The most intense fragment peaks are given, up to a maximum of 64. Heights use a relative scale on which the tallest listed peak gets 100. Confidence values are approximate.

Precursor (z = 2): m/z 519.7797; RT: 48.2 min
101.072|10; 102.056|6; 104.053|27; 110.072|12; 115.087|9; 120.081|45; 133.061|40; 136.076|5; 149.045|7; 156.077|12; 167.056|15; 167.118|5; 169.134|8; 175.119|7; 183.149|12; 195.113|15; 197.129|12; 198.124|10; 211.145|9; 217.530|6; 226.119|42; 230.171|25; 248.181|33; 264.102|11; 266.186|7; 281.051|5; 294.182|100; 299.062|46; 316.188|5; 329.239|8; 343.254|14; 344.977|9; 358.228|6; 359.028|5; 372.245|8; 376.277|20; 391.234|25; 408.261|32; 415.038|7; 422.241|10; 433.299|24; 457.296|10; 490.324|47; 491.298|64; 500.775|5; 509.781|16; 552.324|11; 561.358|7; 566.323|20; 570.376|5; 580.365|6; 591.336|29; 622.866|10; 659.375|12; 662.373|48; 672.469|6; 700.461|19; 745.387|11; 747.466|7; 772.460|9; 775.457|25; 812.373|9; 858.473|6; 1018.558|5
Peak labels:
ion	m/z
y1	133.061
y2	264.102
b1	329.239
b3	591.336
b4	662.373
b5	775.457
a5	747.466
immonium M	104.053
immonium F	120.081
intact tag	230.171
Matches:
1. [+229.1629]-VFDAIMN, 0.95
PTMs: a TMT 6/10/11-plex tag on the N-terminus | Calculated mass: 1037.5419 Da | Mass error: +2.9 ppm | Share of listed intensity explained: 24% | Bond coverage: 5 of 6 | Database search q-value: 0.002 | Source protein: Elongation factor 2 (Eef2, P05197) | Location: 300-306 | Organism: Rattus norvegicus | Specificity: one end was not made by the enzyme | Order not shown by the fragments: F2-D3

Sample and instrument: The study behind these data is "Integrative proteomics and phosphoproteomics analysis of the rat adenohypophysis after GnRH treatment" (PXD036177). Sample organism: Rattus norvegicus. Conditions of this sample: material: adenohypophysis; multiplexed conditions: negative control and GnRH (gonadorelin) treated. Cleavage enzyme: trypsin. Peptides were fragmented with HCD and the spectra were recorded on Q Exactive HF.